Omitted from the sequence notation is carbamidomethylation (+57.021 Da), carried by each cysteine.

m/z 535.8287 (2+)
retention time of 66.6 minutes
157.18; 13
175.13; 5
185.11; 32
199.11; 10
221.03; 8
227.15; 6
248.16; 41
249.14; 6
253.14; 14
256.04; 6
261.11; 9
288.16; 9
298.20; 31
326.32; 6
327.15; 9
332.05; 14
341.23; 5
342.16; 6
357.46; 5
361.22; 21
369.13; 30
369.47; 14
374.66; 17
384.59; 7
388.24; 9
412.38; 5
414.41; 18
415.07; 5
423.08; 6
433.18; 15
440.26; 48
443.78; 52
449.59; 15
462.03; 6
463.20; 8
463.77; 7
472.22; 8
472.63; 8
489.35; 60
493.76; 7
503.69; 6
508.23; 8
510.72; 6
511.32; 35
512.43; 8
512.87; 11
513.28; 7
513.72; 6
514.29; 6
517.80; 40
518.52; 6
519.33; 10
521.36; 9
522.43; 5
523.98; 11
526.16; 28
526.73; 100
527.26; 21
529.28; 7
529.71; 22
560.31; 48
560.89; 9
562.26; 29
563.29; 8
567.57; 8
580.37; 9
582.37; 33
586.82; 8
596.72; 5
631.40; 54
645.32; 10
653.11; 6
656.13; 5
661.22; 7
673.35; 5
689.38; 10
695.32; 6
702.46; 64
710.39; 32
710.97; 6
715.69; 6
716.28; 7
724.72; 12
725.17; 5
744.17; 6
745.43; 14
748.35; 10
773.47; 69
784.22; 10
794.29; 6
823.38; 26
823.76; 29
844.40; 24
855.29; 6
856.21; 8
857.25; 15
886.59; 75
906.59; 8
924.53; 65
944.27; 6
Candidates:
  AIIAAAAQLTK 99%
Modifications: none
Theoretical neutral mass: 1069.6495 Da
Precursor error: -6.2 ppm
Intensity explained: 56%
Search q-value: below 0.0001
From protein: C2 domain-containing protein (AB1Y20_000286, A0AB34K7P3)
Location: 671-681
Taxon: Prymnesium parvum
Observed mass: 1069.643 Da
Residues whose order the peaks leave open: A1-I2
Fragment ions: y2 = 248.16, y3 = 361.22, y4 = 489.35, y5 = 560.31, y6 = 631.40, y7 = 702.46, y8 = 773.47, y9 = 886.59, y9++ = 443.78, b2 = 185.11, b3 = 298.20, b4 = 369.13, b5 = 440.26, b6 = 511.32, b7 = 582.37, b8 = 710.39, b9 = 823.38, b10 = 924.53, y4-NH3 = 472.22, b10-H2O = 906.59, a2 = 157.18, a4 = 341.23, precursor-H2O++ = 526.73, b6 isotope = 512.43

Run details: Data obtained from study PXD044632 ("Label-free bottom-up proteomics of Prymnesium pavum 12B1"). Taxon: Prymnesium parvum. Sample conditions: strain: 12B1; material: lyophilized cell pellet; extract: tryptic peptides (urea/SDS lysate). Peptides were produced with trypsin as the protease. Tandem mass spectra were obtained on Orbitrap Fusion by means of CID fragmentation. MS2 resolution: low (0.5 m/z tolerance).